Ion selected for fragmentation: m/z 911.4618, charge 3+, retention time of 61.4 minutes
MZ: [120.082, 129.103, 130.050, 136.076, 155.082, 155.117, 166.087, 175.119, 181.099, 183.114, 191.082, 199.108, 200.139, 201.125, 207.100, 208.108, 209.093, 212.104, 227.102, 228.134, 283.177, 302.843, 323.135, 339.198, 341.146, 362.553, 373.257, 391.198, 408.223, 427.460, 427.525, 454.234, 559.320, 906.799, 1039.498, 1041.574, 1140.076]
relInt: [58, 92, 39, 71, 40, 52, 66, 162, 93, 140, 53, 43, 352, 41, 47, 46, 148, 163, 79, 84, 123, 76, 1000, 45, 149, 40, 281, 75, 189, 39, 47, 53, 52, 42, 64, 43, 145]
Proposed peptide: EPNIPGGVSEAGLRDYYNQIADVVR - 90%
Elemental formula: C119H186N34O40
Precursor mass error: +2.6 ppm
Share of listed intensity explained: 65%
Bonds covered: 6 of 24
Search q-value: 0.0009
Protein: Probable glucan 1,3-beta-glucosidase A (exgA, Q4WK60)
Order not shown by the fragments: E1-P2, P5-I20, A21-D22
Fragment assignments:
175.119 → y1
373.257 → y3
559.320 → y5
1140.076 → y21^2
227.102 → b2
341.146 → b3
454.234 → b4
209.093 → b2-H2O
323.135 → b3-H2O
199.108 → a2
155.082 → internal PG
200.139 → internal NI-CO
212.104 → internal PN
228.134 → internal NI
136.076 → imm. Y

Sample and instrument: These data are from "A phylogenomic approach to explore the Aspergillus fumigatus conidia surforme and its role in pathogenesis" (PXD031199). Experimental condition: material: conidial surface peptides (trypsin shaving); medium: potato dextrose agar. Digestion: trypsin. Acquisition instrument: Q Exactive HF.